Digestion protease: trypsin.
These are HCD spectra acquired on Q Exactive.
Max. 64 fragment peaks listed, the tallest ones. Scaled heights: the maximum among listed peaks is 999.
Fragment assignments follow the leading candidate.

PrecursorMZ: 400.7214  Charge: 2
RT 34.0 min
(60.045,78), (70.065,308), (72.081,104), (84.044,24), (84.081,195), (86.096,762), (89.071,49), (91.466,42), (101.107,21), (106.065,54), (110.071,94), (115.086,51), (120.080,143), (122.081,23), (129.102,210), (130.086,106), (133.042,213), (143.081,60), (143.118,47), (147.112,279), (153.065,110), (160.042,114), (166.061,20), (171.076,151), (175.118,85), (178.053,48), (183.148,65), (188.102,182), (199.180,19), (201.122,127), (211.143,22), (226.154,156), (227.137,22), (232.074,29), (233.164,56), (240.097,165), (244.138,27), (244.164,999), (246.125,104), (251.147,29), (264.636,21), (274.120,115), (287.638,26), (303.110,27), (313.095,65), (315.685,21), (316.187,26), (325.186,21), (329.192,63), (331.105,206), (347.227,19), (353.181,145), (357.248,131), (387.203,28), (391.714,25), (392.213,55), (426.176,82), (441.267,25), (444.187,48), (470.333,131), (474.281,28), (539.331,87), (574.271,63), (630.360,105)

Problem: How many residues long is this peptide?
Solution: Residue count: 7.

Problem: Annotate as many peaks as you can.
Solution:
* 147.112 = y1
* 244.164 = y2
* 357.248 = y3
* 444.187 = b4
* 129.102 = y1-H2O
* 130.086 = y1-NH3
* 226.154 = y2-H2O
* 227.137 = y2-NH3
* 426.176 = b4-H2O
* 391.714 = parent-H2O^2+
* 392.213 = parent-NH3^2+
* 183.148 = int(LP-CO)
* 211.143 = int(LP)
* 325.186 = int(NLP)
* 70.065 = imm. P
* 84.081 = imm. K-NH3
* 86.096 = imm. L/I
* 101.107 = imm. K

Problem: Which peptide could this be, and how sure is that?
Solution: TPMNLPK [probable, 85%]